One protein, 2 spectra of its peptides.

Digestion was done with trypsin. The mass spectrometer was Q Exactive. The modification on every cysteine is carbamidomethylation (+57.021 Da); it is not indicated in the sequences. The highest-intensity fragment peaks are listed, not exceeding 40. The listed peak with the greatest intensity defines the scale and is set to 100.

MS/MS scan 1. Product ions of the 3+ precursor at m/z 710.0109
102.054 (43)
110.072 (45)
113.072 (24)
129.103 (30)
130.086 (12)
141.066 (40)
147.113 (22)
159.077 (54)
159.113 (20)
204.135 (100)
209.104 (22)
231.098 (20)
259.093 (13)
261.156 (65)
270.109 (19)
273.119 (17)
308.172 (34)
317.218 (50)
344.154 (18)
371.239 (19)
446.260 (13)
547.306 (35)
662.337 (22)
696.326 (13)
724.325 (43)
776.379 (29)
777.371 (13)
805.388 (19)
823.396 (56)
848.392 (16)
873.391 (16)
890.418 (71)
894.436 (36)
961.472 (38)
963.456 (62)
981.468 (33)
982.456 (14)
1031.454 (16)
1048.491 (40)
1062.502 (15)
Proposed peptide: GTEEVAHVASVSANNDTEIGK
Match probability: 99%
Assignments:
y1 147.113
y2 204.135
y3 317.218
y3 2+ 159.113
y4 446.260
y5 547.306
y6 662.337
y7 776.379
y8 890.418
y10 1048.491
b2 159.077
b7 724.325
b8 823.396
b9 894.436
b10 981.468
y1-H2O 129.103
y1-NH3 130.086
y8-NH3 873.391
y10-NH3 1031.454
b2-H2O 141.066
b3-H2O 270.109
b8-H2O 805.388
b10-H2O 963.456
b20-H2O 2+ 982.456
int AH 209.104
int TE 231.098
int EE 259.093
int SAN 273.119
int VAH 308.172
E immonium 102.054
H immonium 110.072

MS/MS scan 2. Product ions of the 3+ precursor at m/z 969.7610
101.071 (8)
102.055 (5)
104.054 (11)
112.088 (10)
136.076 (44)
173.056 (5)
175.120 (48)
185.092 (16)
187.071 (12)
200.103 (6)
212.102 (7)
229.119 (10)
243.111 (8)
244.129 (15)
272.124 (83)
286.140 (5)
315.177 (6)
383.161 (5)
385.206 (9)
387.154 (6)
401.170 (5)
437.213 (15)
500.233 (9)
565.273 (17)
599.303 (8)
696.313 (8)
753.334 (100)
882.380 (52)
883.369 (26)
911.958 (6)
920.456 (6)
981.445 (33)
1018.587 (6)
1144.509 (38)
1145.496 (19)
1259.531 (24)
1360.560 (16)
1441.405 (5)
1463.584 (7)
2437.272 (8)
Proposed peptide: DGVIDVGEAQTMETTTDYVEGMQFDR
Match probability: 99%
Assignments:
y1 175.120
y3 437.213
y4 565.273
y5 696.313
y6 753.334
y7 882.380
y8 981.445
y9 1144.509
y10 1259.531
b2 173.056
b3 272.124
b4 385.206
b5 500.233
b6 599.303
a3 244.129
int GE 187.071
int AQ 200.103
int ID 229.119
int VGE 286.140
int DVGE 401.170
Q immonium 101.071
E immonium 102.055
M immonium 104.054
R-NH3 immonium 112.088
Y immonium 136.076

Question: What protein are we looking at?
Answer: Chaperonin GroEL (groEL, S5ZQ70, Treponema pedis).

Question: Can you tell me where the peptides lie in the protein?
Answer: GTEEVAHVASVSANNDTEIGK (139-159), DGVIDVGEAQTMETTTDYVEGMQFDR (171-196).

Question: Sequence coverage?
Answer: 47 of 544 residues covered (9%).